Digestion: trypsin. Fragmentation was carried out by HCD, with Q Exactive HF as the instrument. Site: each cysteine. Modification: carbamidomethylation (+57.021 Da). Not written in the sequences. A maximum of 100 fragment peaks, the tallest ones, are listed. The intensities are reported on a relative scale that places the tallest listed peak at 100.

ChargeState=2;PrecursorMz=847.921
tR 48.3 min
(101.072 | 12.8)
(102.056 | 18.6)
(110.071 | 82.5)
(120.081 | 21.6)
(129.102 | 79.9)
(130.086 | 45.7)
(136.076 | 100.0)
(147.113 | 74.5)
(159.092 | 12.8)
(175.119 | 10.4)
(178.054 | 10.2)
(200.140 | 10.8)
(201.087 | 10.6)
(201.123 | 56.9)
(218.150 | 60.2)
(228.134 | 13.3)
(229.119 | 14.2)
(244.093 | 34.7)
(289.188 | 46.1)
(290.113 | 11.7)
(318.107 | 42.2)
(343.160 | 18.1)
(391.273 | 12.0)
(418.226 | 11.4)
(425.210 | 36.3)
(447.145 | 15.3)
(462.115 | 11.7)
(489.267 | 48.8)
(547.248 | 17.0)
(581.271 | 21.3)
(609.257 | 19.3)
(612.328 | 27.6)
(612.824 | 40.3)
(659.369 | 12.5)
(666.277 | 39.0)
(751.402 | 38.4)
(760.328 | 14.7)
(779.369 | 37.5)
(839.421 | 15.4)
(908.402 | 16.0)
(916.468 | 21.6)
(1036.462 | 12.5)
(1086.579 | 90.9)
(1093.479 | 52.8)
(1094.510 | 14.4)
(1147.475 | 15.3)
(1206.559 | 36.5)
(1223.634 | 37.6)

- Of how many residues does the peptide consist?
  16 amino acid residues.

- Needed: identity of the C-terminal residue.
  The residue is lysine (K).

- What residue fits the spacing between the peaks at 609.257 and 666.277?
  Here the gap is 57.020, a match for glycine (G) with its residue mass of 57.021.

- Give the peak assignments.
  101.072 imm Q; 102.056 imm E; 110.071 imm H; 129.102 y1-H2O; 130.086 y1-NH3; 147.113 y1; 200.140 y2-H2O; 201.087 int(AE); 201.123 a2; 218.150 y2; 228.134 int(IN); 229.119 b2; 244.093 int(NE); 289.188 y3; 343.160 b3; 418.226 y4; 489.267 y5; 547.248 b10++; 609.257 b5; 612.328 y12++; 612.824 y12++ 13C; 659.369 y7; 666.277 b6; 779.369 b7; 839.421 parent-NH3++; 908.402 b8; 916.468 y9; 1036.462 b9; 1086.579 y11; 1093.479 b10; 1206.559 b11; 1223.634 y12

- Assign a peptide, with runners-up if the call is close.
    DINEHGIEQGLAEAAK (prob. 99%)